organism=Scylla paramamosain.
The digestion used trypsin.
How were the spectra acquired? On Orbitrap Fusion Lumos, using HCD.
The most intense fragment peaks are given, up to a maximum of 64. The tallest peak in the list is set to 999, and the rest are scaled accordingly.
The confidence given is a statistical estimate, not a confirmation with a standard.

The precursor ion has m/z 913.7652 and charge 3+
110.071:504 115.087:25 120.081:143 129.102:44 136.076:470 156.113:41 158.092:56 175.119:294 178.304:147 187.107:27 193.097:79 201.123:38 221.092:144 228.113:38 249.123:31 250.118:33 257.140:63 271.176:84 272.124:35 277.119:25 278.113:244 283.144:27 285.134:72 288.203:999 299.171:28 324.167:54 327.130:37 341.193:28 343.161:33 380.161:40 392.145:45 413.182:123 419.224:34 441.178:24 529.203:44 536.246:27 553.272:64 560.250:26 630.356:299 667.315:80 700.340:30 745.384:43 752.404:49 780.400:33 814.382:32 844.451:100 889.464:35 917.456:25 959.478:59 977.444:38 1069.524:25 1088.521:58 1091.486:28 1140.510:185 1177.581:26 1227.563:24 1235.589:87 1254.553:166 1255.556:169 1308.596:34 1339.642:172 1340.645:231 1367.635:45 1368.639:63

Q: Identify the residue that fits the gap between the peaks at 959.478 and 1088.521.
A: The gap is 129.043, which matches glutamate (E), residue mass 129.043.

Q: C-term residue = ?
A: R (arginine).

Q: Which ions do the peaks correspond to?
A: {"175.12": "y1+ +R", "288.20": "y2+ +I", "630.36": "y6+", "745.38": "y7+ +D", "844.45": "y8+ +V", "959.48": "y9+ +D", "1088.52": "y10+ +E", "1235.59": "y11+ +F", "221.09": "b2+ +YG", "278.11": "b3+ +G", "441.18": "b4+ +Y", "1140.51": "b10+", "1254.55": "b11+ +N", "1367.64": "b12+ +I", "158.09": "y1-NH3+", "271.18": "y2-NH3+", "536.25": "y10-NH3++", "193.10": "a2+", "250.12": "a3+", "413.18": "a4+", "1339.64": "a12+", "249.12": "int(FE-CO)", "257.14": "int(HF-CO)", "272.12": "int(VDG)", "277.12": "int(FE)", "285.13": "int(HF)", "327.13": "int(PDN)", "341.19": "int(PSR)", "343.16": "int(DNI)", "392.15": "int(FED)", "529.20": "int(HFED)", "553.27": "int(PSRPD)", "667.32": "int(PSRPDN)", "110.07": "immonium H", "120.08": "immonium F", "136.08": "immonium Y", "1255.56": "b11+ isotope", "1340.65": "a12+ isotope", "1368.64": "b12+ isotope"}

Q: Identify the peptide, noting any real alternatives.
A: {"YGGYFPSRPDNIHFEDVDGVADIR": "almost certain"}

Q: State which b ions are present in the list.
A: b2, b3, b4, b10, b11 and b12.

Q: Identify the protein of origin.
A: Tyrosinase copper-binding domain-containing protein (O3P69_015327, A0AAW0T520), residues 281 to 304.

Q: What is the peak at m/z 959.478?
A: The annotation at m/z 959.478 is y9+, which stands for the last 9 residues (DVDGVADIR), charge 1+.